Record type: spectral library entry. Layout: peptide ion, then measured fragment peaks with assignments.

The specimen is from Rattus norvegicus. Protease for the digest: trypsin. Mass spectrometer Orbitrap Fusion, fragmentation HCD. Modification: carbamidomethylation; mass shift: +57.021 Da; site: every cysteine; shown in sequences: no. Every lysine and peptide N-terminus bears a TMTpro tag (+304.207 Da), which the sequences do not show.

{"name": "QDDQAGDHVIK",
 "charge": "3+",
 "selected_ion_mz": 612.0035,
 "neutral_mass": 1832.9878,
 "peak_list": [[136.076,9],[209.140,14,"int. HV-CO"],[225.098,10,"int. DH-CO"],[230.170,23],[233.180,11],[237.134,10,"int. HV"],[253.093,8,"int. DH"],[275.169,7],[305.214,20,"cleaved tag"],[310.115,7,"int. GDH"],[332.167,9],[334.190,14],[389.706,7],[400.769,8,"y4^2"],[404.220,22],[431.715,7],[433.273,23,"b1"],[436.219,16],[449.268,8],[451.320,80,"y1"],[468.741,54],[482.738,25],[500.740,28],[514.737,10],[532.305,7],[548.284,14],[548.301,12,"b2"],[563.265,10],[564.404,100,"y2"],[572.271,48],[577.263,7,"b8-H2O^2"],[580.786,8],[586.268,44,"b8^2"],[663.327,39,"b3"],[663.472,31,"y3"],[791.385,21,"b4"],[800.531,8,"y4"],[862.422,13,"b5"],[919.444,7,"b6"],[1034.470,76,"b7"]]}
Probability: 0.99